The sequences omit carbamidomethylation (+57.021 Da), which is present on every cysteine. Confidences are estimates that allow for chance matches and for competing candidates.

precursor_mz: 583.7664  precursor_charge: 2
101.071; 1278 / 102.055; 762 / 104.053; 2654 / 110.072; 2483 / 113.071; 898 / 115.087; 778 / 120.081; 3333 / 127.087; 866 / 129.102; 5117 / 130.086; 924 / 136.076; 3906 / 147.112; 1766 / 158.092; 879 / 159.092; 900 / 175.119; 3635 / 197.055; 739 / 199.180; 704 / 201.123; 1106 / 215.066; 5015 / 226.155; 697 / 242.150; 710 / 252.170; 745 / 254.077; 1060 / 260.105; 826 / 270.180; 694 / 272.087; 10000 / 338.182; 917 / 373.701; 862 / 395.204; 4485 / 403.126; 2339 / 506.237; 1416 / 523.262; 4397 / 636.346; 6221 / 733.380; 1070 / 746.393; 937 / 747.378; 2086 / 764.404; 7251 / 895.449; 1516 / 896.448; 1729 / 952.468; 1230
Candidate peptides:
* [Formyl]-DAGMQLQGYR (confidence 85%)
* something else (confidence 15%)
Precursor mass error: -0.3 ppm
Share of listed intensity explained: 72%
Source protein: Aspartate aminotransferase, mitochondrial (Got2, P05202)
Residues whose order the peaks leave open: D1-A2
Ion assignments: 101.071 imm Q; 104.053 imm M; 136.076 imm Y; 158.092 y_1-NH3; 175.119 y_1; 197.055 b_2-H2O; 215.066 b_2; 242.150 int. QL; 254.077 b_3-H2O; 260.105 int. MQ; 272.087 b_3; 338.182 y_2; 395.204 y_3; 403.126 b_4; 506.237 y_4-NH3; 523.262 y_4; 636.346 y_5; 747.378 y_6-NH3; 764.404 y_6; 895.449 y_7; 896.448 y_7 isotope; 952.468 y_8

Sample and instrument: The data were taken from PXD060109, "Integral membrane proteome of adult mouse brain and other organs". The origin of the sample is Mus musculus. The sample was digested using trypsin.